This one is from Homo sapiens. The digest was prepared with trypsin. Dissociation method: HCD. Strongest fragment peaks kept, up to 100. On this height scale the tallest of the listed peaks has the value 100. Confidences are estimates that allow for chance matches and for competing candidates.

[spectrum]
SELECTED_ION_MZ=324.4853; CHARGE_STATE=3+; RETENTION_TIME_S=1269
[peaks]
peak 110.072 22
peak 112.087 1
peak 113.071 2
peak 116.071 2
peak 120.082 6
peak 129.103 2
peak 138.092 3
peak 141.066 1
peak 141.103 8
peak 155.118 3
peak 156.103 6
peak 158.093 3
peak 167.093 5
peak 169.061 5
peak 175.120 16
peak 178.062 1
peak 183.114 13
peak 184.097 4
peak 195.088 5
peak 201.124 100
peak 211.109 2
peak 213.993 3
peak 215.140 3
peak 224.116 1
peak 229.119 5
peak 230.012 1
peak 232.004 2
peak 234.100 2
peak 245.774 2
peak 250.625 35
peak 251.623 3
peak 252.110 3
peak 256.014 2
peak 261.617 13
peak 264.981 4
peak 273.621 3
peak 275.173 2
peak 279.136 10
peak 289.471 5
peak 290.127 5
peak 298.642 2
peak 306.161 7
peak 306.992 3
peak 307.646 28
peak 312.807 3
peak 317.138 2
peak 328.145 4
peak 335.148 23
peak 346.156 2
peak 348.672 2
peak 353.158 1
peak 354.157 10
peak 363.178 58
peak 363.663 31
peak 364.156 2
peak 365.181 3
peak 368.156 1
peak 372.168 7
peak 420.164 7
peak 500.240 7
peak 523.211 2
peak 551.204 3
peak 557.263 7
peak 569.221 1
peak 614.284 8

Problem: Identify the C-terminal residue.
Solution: R = arginine.

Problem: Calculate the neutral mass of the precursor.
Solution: The neutral mass is 970.434 Da, from (m/z − 1.00728) × 3.

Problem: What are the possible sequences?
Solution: DLEGGHGMR
How sure: 99%
Lower-ranked matches: none

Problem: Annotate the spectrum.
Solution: a2 = 201.124, y3 = 363.178, y4^2+ = 250.625, y6^2+ = 307.646, imm(H) = 110.072, y1 = 175.120, y5^2+ = 279.136, y6 = 614.284, y2 = 306.161, y5 = 557.263, y4 = 500.240, y7^2+ = 372.168, b2 = 229.119, int GH = 195.088, int GH-CO = 167.093, y1-NH3 = 158.093, int GGH = 252.110, b2-H2O = 211.109, y3-NH3 = 346.156, imm(R-NH3) = 112.087

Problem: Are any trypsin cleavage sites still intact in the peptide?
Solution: It has none.